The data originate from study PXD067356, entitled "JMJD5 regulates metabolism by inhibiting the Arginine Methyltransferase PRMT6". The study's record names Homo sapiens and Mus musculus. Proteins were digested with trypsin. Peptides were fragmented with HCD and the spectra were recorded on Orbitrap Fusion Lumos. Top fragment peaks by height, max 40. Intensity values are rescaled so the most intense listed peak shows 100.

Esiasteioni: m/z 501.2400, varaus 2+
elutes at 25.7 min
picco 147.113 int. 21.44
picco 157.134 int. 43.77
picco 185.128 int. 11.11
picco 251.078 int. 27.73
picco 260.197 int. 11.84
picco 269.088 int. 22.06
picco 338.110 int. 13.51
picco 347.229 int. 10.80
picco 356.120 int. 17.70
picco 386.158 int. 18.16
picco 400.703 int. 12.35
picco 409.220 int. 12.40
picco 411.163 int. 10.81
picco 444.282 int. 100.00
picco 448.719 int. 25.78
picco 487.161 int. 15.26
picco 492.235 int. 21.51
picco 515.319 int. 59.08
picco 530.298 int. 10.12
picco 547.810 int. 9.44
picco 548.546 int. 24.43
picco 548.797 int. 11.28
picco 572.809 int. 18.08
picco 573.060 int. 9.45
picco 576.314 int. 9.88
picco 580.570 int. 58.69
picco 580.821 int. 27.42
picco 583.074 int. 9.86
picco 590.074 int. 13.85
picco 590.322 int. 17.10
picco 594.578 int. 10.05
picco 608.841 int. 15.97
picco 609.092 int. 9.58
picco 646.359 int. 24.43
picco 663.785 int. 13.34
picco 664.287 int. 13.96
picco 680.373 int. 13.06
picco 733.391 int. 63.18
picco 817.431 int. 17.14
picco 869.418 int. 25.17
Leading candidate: DH(ox)SMAPSLK, probability 99%
Mods: oxidation on H2 | Formula: C41H68N12O15S | Calculated monoisotopic mass: 1000.4648 Da | Bonds covered: 7 of 8 | Order not fixed by the main ion series: D1-H2
Marked peaks: 147.113 = y1; 251.078 = b2-H2O; 260.197 = y2; 269.088 = b2; 338.110 = b3-H2O; 347.229 = y3; 356.120 = b3; 444.282 = y4; 487.161 = b4; 492.235 = precursor-H2O++; 515.319 = y5; 646.359 = y6; 733.391 = y7; 869.418 = y8-NH3